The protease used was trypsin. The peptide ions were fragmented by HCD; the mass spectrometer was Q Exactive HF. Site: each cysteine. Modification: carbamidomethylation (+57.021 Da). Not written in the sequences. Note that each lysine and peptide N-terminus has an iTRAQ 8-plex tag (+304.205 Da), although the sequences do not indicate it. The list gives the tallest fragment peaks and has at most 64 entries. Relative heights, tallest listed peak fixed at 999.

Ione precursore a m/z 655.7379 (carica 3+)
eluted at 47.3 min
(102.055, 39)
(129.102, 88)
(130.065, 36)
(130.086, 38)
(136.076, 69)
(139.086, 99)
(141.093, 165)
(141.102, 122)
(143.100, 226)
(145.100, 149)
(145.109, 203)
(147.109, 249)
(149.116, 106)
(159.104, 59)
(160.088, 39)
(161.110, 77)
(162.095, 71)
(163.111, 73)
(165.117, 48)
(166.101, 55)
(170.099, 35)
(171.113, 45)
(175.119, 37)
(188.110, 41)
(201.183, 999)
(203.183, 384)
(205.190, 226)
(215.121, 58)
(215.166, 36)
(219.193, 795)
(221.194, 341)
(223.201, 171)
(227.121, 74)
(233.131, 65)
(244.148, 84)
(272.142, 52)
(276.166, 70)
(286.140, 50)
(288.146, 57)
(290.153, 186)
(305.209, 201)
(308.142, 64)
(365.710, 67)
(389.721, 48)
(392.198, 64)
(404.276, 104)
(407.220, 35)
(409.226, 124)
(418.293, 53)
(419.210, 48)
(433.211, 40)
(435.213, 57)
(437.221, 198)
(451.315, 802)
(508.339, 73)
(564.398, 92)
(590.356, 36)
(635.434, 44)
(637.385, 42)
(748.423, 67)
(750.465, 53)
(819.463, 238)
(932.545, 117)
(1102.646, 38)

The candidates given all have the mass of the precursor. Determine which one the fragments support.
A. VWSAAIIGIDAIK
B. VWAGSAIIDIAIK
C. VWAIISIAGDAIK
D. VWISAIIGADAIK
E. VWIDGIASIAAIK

A, namely VWSAAIIGIDAIK. b and y ions with a match: 10 for A, 6 for B, 6 for C, 6 for D and 5 for E.

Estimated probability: 99%
Fragment matches:
| m/z | ion |
|---|---|
| 451.315 | y1 |
| 564.398 | y2 |
| 635.434 | y3 |
| 750.465 | y4 |
| 404.276 | b1 |
| 590.356 | b2 |
| 748.423 | b4 |
| 819.463 | b5 |
| 932.545 | b6 |
| 1102.646 | b8 |
| 305.209 | tag ion |